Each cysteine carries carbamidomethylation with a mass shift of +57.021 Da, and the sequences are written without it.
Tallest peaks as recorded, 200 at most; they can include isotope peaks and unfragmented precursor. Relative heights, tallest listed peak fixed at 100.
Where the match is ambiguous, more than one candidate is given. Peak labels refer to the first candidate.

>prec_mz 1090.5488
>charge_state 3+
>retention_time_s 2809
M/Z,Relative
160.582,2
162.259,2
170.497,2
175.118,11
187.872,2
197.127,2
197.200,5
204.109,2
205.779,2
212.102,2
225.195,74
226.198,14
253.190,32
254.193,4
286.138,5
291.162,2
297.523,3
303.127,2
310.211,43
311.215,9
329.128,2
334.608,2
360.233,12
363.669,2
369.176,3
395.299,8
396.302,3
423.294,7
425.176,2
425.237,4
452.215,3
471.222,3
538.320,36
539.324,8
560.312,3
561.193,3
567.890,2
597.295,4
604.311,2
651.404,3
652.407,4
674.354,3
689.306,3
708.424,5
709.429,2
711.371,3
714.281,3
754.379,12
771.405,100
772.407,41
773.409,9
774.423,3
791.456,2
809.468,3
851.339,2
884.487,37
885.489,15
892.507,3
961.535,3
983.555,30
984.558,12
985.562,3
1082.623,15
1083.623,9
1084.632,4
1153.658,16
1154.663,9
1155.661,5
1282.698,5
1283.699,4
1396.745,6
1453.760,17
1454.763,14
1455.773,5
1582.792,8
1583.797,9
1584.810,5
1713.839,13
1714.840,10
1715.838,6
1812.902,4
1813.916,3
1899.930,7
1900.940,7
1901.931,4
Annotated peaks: 175.118 is y1; 360.233 is y3; 560.312 is y5; 674.354 is y6; 771.405 is y7; 884.487 is y8; 983.555 is y9; 1082.623 is y10; 1153.658 is y11; 1282.698 is y12; 1396.745 is y13; 1453.760 is y14; 1582.792 is y15; 1713.839 is y16; 1812.902 is y17; 1899.930 is y18; 253.190 is b2; 310.211 is b3; 423.294 is b4; 538.320 is b5; 651.404 is b6; 708.424 is b7; 809.468 is b8; 754.379 is y7-NH3; 791.456 is b8-H2O; 892.507 is b9-H2O; 225.195 is a2; 395.299 is a4; 212.102 is int. PN; 286.138 is int. GID; 303.127 is int. TNS; 597.295 is int. PNAEGK; 226.198 is a2 iso1; 254.193 is b2 iso1; 311.215 is b3 iso1; 396.302 is a4 iso1; 539.324 is b5 iso1; 709.429 is b7 iso1; 772.407 is y7 iso1; 773.409 is y7 iso2; 885.489 is y8 iso1; 984.558 is y9 iso1; 985.562 is y9 iso2; 1083.623 is y10 iso1; 1084.632 is y10 iso2; 1154.663 is y11 iso1; 1155.661 is y11 iso2; 1283.699 is y12 iso1; 1454.763 is y14 iso1; 1455.773 is y14 iso2; 1583.797 is y15 iso1; 1584.810 is y15 iso2; 1714.840 is y16 iso1; 1715.838 is y16 iso2; 1813.916 is y17 iso1; 1900.940 is y18 iso1; 1901.931 is y18 iso2
Top hit: (+26)-IIGIDLGTTNSCVSVMEGNEAVVIPNAEGKR
Certainty: 90%
PTMs: an acetaldehyde adduct on the N-terminus
Theoretical neutral mass: 3268.6432 Da
Intensity explained: 91%
Backbone bonds with an ion: 23 of 30
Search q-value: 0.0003
From protein: Chaperone protein DnaK (dnaK, A5FGL1)
Observed mass: 3268.625 Da

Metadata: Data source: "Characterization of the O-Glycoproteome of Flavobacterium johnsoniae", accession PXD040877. The sample under study is from Flavobacterium johnsoniae UW101. Experimental condition: strain: UW101; material: soluble fraction; extract: SDS-PAGE gel bands, trypsin digest. Digestion enzyme: trypsin. Data acquired on Orbitrap Fusion Lumos.